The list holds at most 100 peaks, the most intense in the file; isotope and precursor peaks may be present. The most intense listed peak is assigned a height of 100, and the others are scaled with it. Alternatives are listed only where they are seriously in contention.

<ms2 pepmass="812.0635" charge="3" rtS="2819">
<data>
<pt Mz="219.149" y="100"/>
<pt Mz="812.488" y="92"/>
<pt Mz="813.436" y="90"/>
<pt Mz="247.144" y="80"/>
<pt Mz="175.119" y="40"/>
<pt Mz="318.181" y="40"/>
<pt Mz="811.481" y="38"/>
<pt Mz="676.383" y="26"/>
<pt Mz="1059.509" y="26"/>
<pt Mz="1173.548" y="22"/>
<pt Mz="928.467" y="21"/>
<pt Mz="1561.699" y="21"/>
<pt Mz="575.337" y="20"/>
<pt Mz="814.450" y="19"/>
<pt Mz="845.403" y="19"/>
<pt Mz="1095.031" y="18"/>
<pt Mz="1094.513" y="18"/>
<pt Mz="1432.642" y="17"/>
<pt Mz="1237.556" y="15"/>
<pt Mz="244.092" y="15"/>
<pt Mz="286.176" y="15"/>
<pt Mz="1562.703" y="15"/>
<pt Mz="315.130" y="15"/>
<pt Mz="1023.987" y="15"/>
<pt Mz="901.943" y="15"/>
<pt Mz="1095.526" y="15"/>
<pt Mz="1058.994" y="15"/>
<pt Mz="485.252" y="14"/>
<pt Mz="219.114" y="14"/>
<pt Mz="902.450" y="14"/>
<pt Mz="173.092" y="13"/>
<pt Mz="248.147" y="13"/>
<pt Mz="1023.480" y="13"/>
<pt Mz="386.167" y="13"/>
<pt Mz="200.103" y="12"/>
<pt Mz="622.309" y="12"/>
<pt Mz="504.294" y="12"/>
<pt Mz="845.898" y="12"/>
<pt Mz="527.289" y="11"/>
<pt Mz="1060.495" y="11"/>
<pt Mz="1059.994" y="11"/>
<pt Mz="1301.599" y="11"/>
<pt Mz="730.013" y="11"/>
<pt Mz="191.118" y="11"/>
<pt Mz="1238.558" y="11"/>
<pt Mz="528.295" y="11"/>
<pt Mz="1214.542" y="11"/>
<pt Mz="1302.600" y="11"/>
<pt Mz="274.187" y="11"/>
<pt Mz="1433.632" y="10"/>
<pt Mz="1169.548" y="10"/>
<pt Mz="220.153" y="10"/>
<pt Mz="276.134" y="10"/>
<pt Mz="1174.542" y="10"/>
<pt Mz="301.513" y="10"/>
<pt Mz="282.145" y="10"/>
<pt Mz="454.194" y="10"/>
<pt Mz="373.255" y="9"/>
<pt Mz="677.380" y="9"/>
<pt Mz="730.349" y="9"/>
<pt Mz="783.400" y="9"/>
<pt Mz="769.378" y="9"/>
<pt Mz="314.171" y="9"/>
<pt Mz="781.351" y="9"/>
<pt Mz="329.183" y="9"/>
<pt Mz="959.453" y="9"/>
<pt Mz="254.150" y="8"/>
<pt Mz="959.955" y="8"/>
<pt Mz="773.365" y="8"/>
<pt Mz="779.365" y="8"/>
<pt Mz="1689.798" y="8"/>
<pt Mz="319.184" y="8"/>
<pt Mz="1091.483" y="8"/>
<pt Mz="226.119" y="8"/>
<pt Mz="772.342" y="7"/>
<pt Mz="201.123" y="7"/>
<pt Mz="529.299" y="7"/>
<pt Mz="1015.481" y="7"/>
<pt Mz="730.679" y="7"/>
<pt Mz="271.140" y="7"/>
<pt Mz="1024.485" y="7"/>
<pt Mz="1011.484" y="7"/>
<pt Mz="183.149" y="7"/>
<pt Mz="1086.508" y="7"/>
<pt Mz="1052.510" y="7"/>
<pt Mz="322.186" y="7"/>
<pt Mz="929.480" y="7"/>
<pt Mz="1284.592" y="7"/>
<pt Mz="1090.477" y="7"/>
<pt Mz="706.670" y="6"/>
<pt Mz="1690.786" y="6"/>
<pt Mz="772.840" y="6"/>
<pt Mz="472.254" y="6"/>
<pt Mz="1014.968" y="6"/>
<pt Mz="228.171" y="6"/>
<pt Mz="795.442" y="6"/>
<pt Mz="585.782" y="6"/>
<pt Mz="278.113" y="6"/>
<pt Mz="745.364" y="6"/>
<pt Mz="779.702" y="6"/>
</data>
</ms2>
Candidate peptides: {"VFAAGADIKEMQNMDHTAMVVR": "almost certain"}
Chemical formula: C103H168N30O32S3 | Mass error: +3.4 ppm | Intensity explained: 57% | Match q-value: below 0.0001 | Measured neutral mass: 2433.169 Da | Stretches of unproven order: V1-F2, G5-A6, D15-H16
Marked peaks: {"173.092": "int. TA", "175.119": "y1", "191.118": "int. FA-CO", "200.103": "int. AAG", "219.114": "int. FA", "219.149": "a2", "220.153": "a2 iso1", "244.092": "int. GAD", "247.144": "b2", "248.147": "b2 iso1", "271.140": "int. AAGA", "274.187": "y2", "315.130": "int. AGAD", "318.181": "b3", "319.184": "b3 iso1", "373.255": "y3", "504.294": "y4", "575.337": "y5", "622.309": "b12-H2O++", "676.383": "y6", "677.380": "y6 iso1", "730.013": "y20+++", "730.349": "y20+++ iso1", "730.679": "y20+++ iso2", "772.342": "y13-H2O++", "772.840": "y13-H2O++ iso1", "781.351": "y13++", "795.442": "y7-H2O", "845.403": "y14++", "845.898": "y14++ iso1", "901.943": "y15++", "902.450": "y15++ iso1", "928.467": "y8", "959.453": "y16++", "959.955": "y16++ iso1", "1014.968": "y18-NH3++", "1023.480": "y18++", "1023.987": "y18++ iso1", "1024.485": "y18++ iso2", "1058.994": "y19++", "1059.509": "y9", "1094.513": "y20++", "1173.548": "y10", "1174.542": "y10 iso1", "1284.592": "y11-NH3", "1301.599": "y11", "1302.600": "y11 iso1", "1432.642": "y12", "1561.699": "y13", "1562.703": "y13 iso1", "1689.798": "y14"}

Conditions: The sample was sourced from Streptomyces peucetius subsp. caesius. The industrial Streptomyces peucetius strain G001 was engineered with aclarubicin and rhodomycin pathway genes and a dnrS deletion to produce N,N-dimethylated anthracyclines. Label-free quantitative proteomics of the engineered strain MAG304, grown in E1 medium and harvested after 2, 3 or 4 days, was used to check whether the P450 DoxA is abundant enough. Protein cleavage by trypsin. Precursors were fragmented using HCD; instrument: Q Exactive HF.